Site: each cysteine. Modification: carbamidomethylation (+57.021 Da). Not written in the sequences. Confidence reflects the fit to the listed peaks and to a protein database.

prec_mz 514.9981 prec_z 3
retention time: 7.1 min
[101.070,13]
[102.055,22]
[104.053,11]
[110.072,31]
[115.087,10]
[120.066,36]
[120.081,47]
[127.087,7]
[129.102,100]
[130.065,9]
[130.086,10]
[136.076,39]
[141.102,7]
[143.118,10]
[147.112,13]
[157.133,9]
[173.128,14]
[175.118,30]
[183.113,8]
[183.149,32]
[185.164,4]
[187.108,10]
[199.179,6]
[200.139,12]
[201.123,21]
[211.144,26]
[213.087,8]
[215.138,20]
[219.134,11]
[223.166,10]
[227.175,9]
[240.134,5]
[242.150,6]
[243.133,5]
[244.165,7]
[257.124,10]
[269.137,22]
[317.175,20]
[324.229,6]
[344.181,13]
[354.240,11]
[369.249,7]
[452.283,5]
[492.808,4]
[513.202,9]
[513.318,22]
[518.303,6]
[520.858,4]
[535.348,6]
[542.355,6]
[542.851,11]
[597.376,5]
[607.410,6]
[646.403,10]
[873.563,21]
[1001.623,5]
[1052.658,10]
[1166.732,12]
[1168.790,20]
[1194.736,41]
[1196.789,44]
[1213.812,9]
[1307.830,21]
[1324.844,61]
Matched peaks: imm Q 101.070 | y1-H2O 102.055 | y1 120.066 | imm F 120.081 | b2-NH3++ 127.087 | y2-H2O 201.123 | y2 219.134 | internal PLL 324.229 | internal PLLQ 452.283 | b4 518.303 | b9++ 542.355 | b5 646.403 | b7 873.563 | a10 1168.790 | b10 1196.789 | b11-NH3 1307.830 | b11 1324.844
Match: RLFTKVKPLLQVT (firm)
Modifications: none
From protein: Myosin-11 (Myh11, O08638)
Location: 836-848
Precursor neutral mass: 1541.972 Da
Order not shown by the fragments: R1-T4, V6-K7, P8-L9

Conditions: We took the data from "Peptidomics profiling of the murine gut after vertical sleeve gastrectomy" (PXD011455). Biological source: Mus musculus. Sample conditions: extract: 80% acetonitrile supernatant, HLB solid phase extraction, reduced and alkylated peptides. Data were acquired on peptides that had not been treated with a protease. Tandem mass spectra were obtained on Q Exactive.